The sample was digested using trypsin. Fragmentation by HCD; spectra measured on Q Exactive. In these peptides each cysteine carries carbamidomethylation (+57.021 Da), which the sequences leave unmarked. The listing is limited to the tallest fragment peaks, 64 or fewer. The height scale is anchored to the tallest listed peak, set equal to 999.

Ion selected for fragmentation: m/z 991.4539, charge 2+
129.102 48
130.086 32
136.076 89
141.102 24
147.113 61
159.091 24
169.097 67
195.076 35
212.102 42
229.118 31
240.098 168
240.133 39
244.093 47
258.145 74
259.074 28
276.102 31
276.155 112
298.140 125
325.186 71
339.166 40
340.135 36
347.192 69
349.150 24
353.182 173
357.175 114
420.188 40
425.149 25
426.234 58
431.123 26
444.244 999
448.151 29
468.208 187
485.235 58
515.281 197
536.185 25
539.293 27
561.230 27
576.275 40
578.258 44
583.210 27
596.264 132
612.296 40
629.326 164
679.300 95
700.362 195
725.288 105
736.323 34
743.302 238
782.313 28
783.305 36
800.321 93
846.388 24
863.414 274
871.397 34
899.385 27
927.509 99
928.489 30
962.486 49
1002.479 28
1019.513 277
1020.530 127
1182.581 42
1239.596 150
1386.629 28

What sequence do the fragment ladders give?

A precursor at m/z 991.4539 with charge 2+ means a neutral mass of 1980.893 Da.

Beginning at water plus a proton (19.018), read the y ions from the C-terminus:
y1 147.113: +128.095 = K
y2 276.155: +129.042 = E
y3 347.192: +71.037 = A
y4 444.244: +97.052 = P
y5 515.281: +71.037 = A
y6 629.326: +114.045 = N
y7 700.362: +71.036 = A
y8 863.414: +163.052 = Y
y9 962.486: +99.072 = V
y10 1019.513: +57.027 = G
y11 1182.581: +163.068 = Y
y12 1239.596: +57.015 = G
y13 1386.629: +147.033 = M(+15.99)
Last y ion to whole peptide (MH+): 595.27 = a stretch of undetermined residues

b ions: N-terminus first, starting mass one proton (1.007):
b ion 240.098: +239.091 = a stretch of undetermined residues
b ion 353.182: +113.084 = L/I
b ion 468.208: +115.026 = D
b ion 596.264: +128.056 = Q
b ion 743.302: +147.038 = M(+15.99)
b ion 800.321: +57.019 = G

These singly charged ions give only part of the sequence: [239.091 Da]LDQM[+15.9949]GYGVYANAPAEK. L stands for leucine or isoleucine, which have the same mass.

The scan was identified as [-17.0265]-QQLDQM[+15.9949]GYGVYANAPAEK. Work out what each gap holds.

Gap 239.091 -> [-17.0265]-QQ (239.091)
Peptide mass: 1980.889 Da (calculated).

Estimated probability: 99%
Fragment annotation:
mz,ion
147.113,y1
276.155,y2
347.192,y3
444.244,y4
515.281,y5
629.326,y6
700.362,y7
863.414,y8
962.486,y9
1019.513,y10
1182.581,y11
1239.596,y12
1386.629,y13
240.098,b2
353.182,b3
468.208,b4
596.264,b5
743.302,b6
800.321,b7
129.102,y1-H2O
130.086,y1-NH3
258.145,y2-H2O
426.234,y4-H2O
612.296,y6-NH3
846.388,y8-NH3
1002.479,y10-NH3
578.258,b5-H2O
679.300,b6-CH4SO
725.288,b6-H2O
736.323,b7-CH4SO
782.313,b7-H2O
783.305,b7-NH3
899.385,b8-CH4SO
212.102,a2
325.186,a3
141.102,AP-CO internal
169.097,AP internal
229.118,LD internal
240.133,APA internal
244.093,DQ internal
276.102,QM[+15.9949] internal
298.140,PAE internal
349.150,YAN internal
357.175,QLD internal
420.188,YANA internal
425.149,M[+15.9949]GYG internal
448.151,DQM[+15.9949]G internal
485.235,QLDQ internal
136.076,immonium Y